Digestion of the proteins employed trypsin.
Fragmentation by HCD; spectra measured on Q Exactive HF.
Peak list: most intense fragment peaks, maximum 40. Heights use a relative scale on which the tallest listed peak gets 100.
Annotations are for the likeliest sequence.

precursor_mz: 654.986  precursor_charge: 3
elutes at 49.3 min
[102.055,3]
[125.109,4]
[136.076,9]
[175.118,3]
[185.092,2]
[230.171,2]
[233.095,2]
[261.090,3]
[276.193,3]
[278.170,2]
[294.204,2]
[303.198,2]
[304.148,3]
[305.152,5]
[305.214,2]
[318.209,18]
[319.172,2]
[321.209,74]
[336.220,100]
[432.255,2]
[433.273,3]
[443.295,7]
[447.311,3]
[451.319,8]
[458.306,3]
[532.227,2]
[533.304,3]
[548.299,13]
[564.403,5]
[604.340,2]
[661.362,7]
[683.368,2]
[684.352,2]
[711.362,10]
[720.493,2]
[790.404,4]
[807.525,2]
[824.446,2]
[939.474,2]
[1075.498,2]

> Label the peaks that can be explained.
m/z 548.299: b2
m/z 711.362: b3
m/z 136.076: immonium Y
m/z 661.362: y7
m/z 790.404: y8
m/z 175.118: y1
m/z 102.055: immonium E
m/z 533.304: y5
m/z 433.273: b1
m/z 939.474: b5
m/z 319.172: y3
m/z 1075.498: y11-CH4SO
m/z 824.446: b4
m/z 305.214: whole tag
m/z 683.368: a3
m/z 604.340: y6
m/z 432.255: y4

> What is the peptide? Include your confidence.
* (tmtpro)-QDYIDSM(ox)EGATLSGR (firm)

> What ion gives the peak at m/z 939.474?
The signal at m/z 939.474 corresponds to b5, namely the first 5 residues (QDYID), charge 1+.

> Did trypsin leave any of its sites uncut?
Zero.

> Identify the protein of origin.
Zeta-carotene desaturase, chloroplastic/chromoplastic (ZDS1, Q38893), residues 510 to 524 (not unique: other genes encoding it, 1).

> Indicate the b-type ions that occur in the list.
b1, b2, b3, b4 and b5.